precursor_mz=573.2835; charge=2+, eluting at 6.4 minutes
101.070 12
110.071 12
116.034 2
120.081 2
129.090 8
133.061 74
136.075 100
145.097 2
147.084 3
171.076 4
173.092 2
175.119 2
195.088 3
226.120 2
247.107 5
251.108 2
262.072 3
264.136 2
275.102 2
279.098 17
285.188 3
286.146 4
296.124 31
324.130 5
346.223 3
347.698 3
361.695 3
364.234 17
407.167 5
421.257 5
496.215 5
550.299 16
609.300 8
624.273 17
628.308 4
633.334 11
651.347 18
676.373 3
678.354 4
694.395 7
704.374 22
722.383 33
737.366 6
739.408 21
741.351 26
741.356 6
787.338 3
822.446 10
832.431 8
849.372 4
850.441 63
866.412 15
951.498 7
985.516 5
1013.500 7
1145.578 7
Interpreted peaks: 133.061 is y1; 296.124 is y2; 364.234 is b3; 421.257 is b4; 550.299 is b5; 651.347 is b6; 722.383 is b7; 361.695 is b7^2; 850.441 is b8; 1013.500 is b9; 116.034 is y1-NH3; 279.098 is y2-NH3; 346.223 is b3-H2O; 633.334 is b6-H2O; 704.374 is b7-H2O; 832.431 is b8-H2O; 822.446 is a8; 985.516 is a9; 145.097 is int TA-CO; 173.092 is int TA; 195.088 is int HG; 324.130 is int HGE; 101.070 is imm(Q); 110.071 is imm(H); 136.075 is imm(Y)
Proposed sequence: LIHGETAQYN 99%
PTMs: none; Chemical formula: C50H76N14O17; Error: +1.0 ppm; Explained intensity: 71%; Precursor neutral mass: 1144.552 Da

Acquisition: Peptides were produced with trypsin as the protease.